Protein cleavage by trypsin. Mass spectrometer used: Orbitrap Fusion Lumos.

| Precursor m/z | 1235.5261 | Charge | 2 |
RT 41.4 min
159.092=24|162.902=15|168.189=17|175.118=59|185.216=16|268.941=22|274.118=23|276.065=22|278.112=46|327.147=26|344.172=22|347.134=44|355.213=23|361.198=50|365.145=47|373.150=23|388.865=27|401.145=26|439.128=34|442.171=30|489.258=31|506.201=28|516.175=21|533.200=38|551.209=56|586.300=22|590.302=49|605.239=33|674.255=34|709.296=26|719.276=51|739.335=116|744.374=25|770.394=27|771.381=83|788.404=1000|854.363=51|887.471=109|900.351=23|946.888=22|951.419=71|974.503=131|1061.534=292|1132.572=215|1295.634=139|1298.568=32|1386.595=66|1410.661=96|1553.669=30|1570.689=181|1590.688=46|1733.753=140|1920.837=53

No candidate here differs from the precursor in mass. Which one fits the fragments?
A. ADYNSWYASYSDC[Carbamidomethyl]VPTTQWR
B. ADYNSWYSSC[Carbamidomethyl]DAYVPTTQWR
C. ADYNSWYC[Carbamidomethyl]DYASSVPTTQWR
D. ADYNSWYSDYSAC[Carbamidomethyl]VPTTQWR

C.

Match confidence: 99%
Assigned peaks:
m/z 175.118: y1
m/z 361.198: y2
m/z 489.258: y3
m/z 590.302: y4
m/z 788.404: y6
m/z 887.471: y7
m/z 974.503: y8
m/z 1061.534: y9
m/z 1132.572: y10
m/z 1295.634: y11
m/z 1410.661: y12
m/z 1570.689: y13
m/z 1733.753: y14
m/z 551.209: b5
m/z 900.351: b7
m/z 344.172: y2-NH3
m/z 770.394: y6-H2O
m/z 771.381: y6-NH3
m/z 1553.669: y13-NH3
m/z 951.419: y15-H2O(2+)
m/z 533.200: b5-H2O
m/z 719.276: b6-H2O
m/z 274.118: internal-SW
m/z 276.065: internal-C[Carbamidomethyl]D
m/z 278.112: internal-YN
m/z 347.134: internal-YNS-H2O
m/z 365.145: internal-YNS
m/z 439.128: internal-YC[Carbamidomethyl]D
m/z 159.092: W immonium